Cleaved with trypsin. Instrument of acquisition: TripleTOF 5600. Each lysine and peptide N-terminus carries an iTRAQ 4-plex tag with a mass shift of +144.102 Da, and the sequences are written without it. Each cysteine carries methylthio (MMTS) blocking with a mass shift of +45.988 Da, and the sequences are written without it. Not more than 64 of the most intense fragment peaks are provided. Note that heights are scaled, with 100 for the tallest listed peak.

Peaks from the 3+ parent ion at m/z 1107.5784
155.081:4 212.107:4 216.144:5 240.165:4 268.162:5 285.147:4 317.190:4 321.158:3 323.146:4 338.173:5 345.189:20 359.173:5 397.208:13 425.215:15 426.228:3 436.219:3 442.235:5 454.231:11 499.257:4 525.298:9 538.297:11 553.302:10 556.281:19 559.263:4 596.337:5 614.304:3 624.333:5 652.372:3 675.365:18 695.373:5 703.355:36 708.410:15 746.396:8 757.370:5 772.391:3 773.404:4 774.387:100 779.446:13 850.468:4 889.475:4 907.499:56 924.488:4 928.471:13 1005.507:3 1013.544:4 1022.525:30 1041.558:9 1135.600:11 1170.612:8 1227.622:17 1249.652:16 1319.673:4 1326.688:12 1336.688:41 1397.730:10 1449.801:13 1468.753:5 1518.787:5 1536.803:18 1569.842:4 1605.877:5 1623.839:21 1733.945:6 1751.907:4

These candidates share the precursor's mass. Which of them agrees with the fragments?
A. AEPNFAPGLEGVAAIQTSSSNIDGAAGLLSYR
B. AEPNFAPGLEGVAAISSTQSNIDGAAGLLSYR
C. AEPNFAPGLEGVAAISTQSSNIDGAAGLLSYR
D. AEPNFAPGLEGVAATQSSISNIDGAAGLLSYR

Choose D, AEPNFAPGLEGVAATQSSISNIDGAAGLLSYR. Matched ions (b and y): 23 for A, 23 for B, 23 for C and 26 for D.

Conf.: confident, 99%
Ion assignments: 425.215 is y3; 538.297 is y4; 708.410 is y6; 779.446 is y7; 850.468 is y8; 907.499 is y9; 1022.525 is y10; 1135.600 is y11; 1249.652 is y12; 1336.688 is y13; 1536.803 is y15; 1623.839 is y16; 1751.907 is y17; 216.144 is b1; 345.189 is b2; 442.235 is b3; 556.281 is b4; 703.355 is b5; 774.387 is b6; 928.471 is b8; 1041.558 is b9; 1170.612 is b10; 1227.622 is b11; 1326.688 is b12; 1397.730 is b13; 1468.753 is b14; 321.158 is y2-NH3; 889.475 is y9-H2O; 1005.507 is y10-NH3; 1319.673 is y13-NH3; 1518.787 is y15-H2O; 757.370 is b6-NH3; 317.190 is a2; 746.396 is a6; 155.081 is PG internal; 359.173 is PNF internal; 397.208 is PGLE internal; 454.231 is PGLEG internal; 553.302 is PGLEGV internal